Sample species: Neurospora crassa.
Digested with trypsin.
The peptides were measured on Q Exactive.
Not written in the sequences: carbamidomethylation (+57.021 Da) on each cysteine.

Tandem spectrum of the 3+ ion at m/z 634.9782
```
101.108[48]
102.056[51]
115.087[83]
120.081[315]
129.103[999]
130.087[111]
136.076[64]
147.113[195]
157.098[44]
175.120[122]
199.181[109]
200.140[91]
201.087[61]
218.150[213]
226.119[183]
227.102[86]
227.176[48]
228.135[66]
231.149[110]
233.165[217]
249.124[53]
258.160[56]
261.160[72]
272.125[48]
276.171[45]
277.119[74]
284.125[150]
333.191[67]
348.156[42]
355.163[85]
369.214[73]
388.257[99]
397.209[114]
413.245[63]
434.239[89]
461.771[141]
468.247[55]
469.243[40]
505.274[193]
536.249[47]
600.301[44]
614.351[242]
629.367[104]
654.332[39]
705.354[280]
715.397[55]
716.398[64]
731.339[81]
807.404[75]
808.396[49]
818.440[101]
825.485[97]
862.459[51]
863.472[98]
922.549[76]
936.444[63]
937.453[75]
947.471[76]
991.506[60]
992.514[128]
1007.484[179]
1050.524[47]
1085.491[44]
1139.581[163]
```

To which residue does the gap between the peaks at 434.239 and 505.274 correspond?
The gap equals 71.035 and corresponds to alanine (A), which has a residue mass of 71.037.

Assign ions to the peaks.
y1	175.12
y3	333.19
y4	434.24
y5	505.27
y7	705.35
y8	818.44
y9	947.47
b2	200.14
b6	600.30
b7	731.34
b10	1085.49
b4-NH3	355.16
imm. K	101.11
imm. E	102.06

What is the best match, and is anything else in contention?
AKDGVEMPQELAEATSAR (99%)

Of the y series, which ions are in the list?
y1, y3, y4, y5, y7, y8 and y9.

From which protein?
Phosphoribosylaminoimidazole-succinocarboxamide synthase (ad-3A, Q1K910), residues 270 to 287.